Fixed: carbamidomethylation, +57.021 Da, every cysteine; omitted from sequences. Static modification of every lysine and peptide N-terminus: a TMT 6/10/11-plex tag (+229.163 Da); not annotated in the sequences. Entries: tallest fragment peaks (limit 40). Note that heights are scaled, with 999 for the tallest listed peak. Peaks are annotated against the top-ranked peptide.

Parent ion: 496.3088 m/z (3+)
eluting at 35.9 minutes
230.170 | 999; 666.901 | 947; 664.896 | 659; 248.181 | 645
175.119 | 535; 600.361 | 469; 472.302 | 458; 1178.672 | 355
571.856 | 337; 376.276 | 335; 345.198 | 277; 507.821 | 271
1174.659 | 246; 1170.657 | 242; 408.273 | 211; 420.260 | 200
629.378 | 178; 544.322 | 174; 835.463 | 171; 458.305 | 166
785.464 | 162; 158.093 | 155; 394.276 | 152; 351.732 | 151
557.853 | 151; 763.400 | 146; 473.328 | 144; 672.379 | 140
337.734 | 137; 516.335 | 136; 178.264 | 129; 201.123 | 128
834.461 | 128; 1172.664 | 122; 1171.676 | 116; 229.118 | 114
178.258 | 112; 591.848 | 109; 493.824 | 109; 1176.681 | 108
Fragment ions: 230.170 cleaved tag, 175.119 y1, 600.361 b7^2, 472.302 b4^2, 571.856 b6^2, 345.198 b1, 507.821 b5^2, 408.273 b3^2, 544.322 y5, 785.464 y7, 158.093 y1-NH3, 351.732 b2^2, 672.379 y6, 591.848 b7-NH3^2
Sequences that fit:
#1 DKLQAQGIR (0.99)
Modifications: only the fixed ones | Calculated mass: 1485.9033 Da | Bond coverage: 8 of 8 | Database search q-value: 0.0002 | Species: Cricetulus griseus | Stretches of unproven order: none

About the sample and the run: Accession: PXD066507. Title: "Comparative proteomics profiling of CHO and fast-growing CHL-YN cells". Taxon: Cricetulus griseus. Sample conditions: tmt channels: CHO-K1-IgG cells, CHL-YN-IgG cells, lung tissue (triplicates); fraction: 12. The digesting enzyme was trypsin. Measured on Orbitrap Fusion Lumos (HCD).